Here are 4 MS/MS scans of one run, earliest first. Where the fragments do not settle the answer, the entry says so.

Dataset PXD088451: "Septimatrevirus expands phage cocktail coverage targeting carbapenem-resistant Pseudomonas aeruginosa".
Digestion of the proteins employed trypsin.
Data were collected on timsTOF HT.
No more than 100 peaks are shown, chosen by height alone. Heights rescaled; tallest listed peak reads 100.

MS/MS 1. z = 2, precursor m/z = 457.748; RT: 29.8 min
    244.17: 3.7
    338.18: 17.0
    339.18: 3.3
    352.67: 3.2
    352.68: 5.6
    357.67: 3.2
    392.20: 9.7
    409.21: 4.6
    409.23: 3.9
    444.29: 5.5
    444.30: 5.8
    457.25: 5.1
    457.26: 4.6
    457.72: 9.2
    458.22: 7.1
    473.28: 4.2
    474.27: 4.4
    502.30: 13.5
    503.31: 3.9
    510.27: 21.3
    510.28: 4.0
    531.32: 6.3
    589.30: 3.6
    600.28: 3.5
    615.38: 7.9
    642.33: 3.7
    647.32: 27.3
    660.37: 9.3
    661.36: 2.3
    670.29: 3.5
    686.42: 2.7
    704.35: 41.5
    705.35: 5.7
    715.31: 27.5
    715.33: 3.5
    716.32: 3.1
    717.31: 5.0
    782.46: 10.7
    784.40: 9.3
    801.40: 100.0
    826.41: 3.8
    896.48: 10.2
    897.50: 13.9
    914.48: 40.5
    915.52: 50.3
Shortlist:
#1 LPGHTFSR (fairly confident)
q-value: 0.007
Fragment assignments: 352.68 [y6++], 510.27 [y4], 647.32 [y5], 704.35 [y6], 705.35 [y6 isotope], 801.40 [y7]

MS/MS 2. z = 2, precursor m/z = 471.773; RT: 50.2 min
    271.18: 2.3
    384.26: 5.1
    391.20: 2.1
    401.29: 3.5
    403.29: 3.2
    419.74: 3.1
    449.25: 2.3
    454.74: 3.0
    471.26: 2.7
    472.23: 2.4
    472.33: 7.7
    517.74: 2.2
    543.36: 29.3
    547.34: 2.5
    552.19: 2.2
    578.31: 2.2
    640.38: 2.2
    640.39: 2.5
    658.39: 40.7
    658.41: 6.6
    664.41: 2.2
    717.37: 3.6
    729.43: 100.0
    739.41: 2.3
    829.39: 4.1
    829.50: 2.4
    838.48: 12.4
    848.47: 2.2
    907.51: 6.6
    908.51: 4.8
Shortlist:
#1 NVADAALLR (fairly confident)
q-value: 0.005
Fragment assignments: 271.18 [y2-NH3], 384.26 [y3-NH3], 401.29 [y3], 543.36 [y5], 640.38 [y6-H2O], 658.39 [y6], 729.43 [y7]

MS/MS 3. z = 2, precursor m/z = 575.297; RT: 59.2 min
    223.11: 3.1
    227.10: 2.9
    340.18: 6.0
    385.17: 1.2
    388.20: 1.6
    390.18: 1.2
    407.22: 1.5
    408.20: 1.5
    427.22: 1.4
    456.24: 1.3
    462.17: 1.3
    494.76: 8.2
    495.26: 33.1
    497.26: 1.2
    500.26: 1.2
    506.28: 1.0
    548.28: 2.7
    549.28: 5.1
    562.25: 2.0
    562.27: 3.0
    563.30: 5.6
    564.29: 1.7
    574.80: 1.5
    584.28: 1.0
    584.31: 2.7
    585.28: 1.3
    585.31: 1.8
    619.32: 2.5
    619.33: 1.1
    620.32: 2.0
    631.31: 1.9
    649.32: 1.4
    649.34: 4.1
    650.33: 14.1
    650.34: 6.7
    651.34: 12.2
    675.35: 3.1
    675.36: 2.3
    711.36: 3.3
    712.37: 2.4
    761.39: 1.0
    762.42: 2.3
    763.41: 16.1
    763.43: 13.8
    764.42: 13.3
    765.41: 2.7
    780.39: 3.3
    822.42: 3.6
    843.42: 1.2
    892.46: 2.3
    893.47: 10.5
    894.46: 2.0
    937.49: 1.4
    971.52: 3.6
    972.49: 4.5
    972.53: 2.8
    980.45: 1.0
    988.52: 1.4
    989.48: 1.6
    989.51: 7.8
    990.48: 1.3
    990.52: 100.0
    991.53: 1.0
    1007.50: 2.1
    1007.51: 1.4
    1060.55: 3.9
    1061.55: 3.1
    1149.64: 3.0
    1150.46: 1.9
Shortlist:
#1 AAGGAFISNWR (fairly confident)
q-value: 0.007
Fragment assignments: 495.26 [y9-H2O++], 562.27 [y4], 675.35 [b8], 675.36 [y5], 822.42 [y6], 893.47 [y7], 989.51 [y9-H2O], 1007.50 [y9], 1060.55 [y10-H2O], 1061.55 [y10-H2O isotope]

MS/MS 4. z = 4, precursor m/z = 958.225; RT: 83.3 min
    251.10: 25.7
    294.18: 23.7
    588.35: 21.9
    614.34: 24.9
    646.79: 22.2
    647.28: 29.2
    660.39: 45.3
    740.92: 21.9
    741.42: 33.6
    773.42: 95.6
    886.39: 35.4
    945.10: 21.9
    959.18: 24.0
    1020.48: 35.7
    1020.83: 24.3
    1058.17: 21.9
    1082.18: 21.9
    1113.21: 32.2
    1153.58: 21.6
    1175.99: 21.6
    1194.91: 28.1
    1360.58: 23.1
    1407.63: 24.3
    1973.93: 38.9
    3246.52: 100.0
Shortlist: unknown